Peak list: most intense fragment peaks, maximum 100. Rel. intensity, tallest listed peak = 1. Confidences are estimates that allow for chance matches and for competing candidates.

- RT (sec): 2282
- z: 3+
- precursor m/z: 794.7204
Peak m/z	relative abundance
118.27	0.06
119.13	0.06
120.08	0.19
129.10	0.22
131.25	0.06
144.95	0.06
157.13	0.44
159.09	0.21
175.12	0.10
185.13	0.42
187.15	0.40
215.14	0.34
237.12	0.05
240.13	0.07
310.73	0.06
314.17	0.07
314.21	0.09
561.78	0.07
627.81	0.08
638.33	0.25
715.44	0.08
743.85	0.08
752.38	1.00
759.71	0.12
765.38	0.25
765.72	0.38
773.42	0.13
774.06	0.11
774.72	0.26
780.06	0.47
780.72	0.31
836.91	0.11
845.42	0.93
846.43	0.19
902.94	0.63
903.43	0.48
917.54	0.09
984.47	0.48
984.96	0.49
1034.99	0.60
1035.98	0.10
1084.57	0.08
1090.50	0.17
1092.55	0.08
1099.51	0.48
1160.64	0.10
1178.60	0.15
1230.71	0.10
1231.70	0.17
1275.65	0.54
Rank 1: ALETYDWPGNIREMELMASR (prob. 90%)
Mods: none | Theoretical neutral mass: 2381.1144 Da | Intensity explained: 50%
Marked peaks:
  157.13 a2+
  159.09 imm. W
  175.12 y1+
  185.13 b2+
  314.17 b3+
  561.78 y9++
  752.38 y13++
  836.91 y14-NH3++
  845.42 y14++
  902.94 y15++
  903.43 b15++
  984.47 y16++
  1034.99 y17++
  1090.50 y18-H2O++
  1099.51 y18++

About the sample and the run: Conditions of this sample: material: cells; genotype: wild type; treatment: electron donor: ethanol; dose: 20 mM; medium: sulfate basal medium with cobalt and vitamin B12; time: mid-exponential phase. Protein cleavage by trypsin. MS instrument: Orbitrap Exploris 480 | fragmentation: HCD.